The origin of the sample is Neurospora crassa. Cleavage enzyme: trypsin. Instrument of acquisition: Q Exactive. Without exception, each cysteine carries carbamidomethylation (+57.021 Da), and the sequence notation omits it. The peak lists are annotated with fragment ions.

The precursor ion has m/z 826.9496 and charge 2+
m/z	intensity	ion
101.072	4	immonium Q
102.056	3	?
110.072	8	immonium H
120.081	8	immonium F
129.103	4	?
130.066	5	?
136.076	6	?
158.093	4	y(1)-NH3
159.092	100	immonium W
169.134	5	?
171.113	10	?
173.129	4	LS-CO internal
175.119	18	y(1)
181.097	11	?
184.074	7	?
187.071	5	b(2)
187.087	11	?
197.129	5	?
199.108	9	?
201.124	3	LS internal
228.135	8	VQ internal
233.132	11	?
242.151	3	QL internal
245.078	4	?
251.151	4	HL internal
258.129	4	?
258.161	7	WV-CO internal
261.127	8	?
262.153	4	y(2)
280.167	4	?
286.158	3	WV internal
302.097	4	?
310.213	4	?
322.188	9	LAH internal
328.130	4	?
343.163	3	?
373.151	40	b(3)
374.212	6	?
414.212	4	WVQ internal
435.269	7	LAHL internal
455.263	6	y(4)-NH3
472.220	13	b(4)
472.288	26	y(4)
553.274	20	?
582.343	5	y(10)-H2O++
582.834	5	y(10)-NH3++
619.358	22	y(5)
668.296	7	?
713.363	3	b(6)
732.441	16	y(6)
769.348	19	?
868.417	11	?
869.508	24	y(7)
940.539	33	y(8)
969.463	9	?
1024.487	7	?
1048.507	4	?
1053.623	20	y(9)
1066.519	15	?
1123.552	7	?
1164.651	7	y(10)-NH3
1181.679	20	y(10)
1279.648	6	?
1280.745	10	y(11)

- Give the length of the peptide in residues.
  14 residues in total.

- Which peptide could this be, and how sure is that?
  DAWVQLAHLFPLSR (99%)

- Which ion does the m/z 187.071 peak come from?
  m/z 187.071 is labelled b(2), which refers to the first 2 residues (DA), charge 1+.

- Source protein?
  mRNA processing protein (NCU00395, Q7RYR5), residues 338 to 351.

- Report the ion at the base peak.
  m/z 159.092 corresponds to immonium W, i.e. the immonium ion of tryptophan.

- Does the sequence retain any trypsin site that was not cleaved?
  No site was missed.